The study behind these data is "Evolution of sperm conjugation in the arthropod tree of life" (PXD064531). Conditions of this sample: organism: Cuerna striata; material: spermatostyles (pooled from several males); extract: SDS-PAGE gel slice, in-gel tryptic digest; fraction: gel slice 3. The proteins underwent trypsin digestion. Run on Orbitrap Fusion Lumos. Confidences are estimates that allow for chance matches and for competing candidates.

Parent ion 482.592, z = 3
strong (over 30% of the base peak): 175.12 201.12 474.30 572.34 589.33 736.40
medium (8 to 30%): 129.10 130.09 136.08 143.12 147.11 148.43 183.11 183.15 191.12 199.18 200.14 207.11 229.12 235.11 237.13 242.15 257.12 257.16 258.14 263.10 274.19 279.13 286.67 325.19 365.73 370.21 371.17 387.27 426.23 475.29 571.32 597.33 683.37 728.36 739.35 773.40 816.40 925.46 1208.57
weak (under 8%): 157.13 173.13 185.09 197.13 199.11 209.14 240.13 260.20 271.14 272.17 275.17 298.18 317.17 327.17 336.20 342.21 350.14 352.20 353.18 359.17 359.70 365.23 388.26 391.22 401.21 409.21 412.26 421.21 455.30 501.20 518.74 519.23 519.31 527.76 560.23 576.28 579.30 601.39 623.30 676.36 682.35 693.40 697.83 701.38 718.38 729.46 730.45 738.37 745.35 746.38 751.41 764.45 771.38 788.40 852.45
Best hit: IIQGAFDEPSLQK
ID confidence: 99%
Other candidates: none
Cleavages seen: 8 of 12; Measured neutral mass: 1444.754 Da; Order taken from the database: I1-G4, A5-F6
Interpreted peaks:
y1 147.11
y2 275.17
y3 388.26
y4 475.29
y5 572.34
y5(2+) 286.67
y6 701.38
y7 816.40
b4 412.26
y1-18 129.10
y1-17 130.09
y2-18 257.16
y2-17 258.14
y6-18 683.37
b7-17 728.36
a2 199.18